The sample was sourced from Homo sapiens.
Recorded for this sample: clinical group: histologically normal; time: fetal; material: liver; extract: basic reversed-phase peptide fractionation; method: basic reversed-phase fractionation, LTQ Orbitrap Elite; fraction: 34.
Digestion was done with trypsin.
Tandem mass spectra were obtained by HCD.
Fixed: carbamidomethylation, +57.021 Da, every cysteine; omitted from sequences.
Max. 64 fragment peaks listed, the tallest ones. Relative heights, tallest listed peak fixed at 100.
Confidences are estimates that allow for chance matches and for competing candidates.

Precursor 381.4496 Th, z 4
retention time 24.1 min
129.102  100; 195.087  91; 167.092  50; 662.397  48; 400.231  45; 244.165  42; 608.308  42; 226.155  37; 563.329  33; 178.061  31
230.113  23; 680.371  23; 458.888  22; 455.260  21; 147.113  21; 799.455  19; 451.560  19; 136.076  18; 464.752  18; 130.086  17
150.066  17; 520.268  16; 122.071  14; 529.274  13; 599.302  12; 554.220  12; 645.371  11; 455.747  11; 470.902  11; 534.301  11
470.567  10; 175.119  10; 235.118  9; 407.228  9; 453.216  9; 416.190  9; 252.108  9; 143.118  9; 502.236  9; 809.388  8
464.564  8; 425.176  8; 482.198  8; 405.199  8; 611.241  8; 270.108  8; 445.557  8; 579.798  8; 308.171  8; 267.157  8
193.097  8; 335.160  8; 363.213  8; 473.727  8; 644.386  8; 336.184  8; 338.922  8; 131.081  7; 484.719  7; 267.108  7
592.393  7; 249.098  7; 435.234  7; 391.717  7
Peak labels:
- 147.113: y1
- 244.165: y2
- 407.228: y3
- 563.329: y4
- 662.397: y5
- 799.455: y6
- 400.231: y6++
- 267.157: y6+++
- 464.752: y7++
- 529.274: y8++
- 579.798: y9++
- 608.308: y10++
- 451.560: y11+++
- 338.922: y11++++
- 470.567: y12+++
- 308.171: b3
- 129.102: y1-H2O
- 130.086: y1-NH3
- 226.155: y2-H2O
- 645.371: y5-NH3
- 391.717: y6-NH3++
- 455.747: y7-H2O++
- 520.268: y8-H2O++
- 599.302: y10-H2O++
- 143.118: a2
- 252.108: internal-GHG
- 425.176: internal-HGTE
- 136.076: imm(Y)
- 470.902: y12+++ M+1
Proposed peptide: LGHGTEEHVRYPK (prob. 0.99)
Mass error: +0.3 ppm; Protein: E3 ubiquitin-protein ligase HERC2 (HERC2, O95714); Protein positions: 689-701; Precursor neutral mass: 1521.769 Da; Order not fixed by the main ion series: none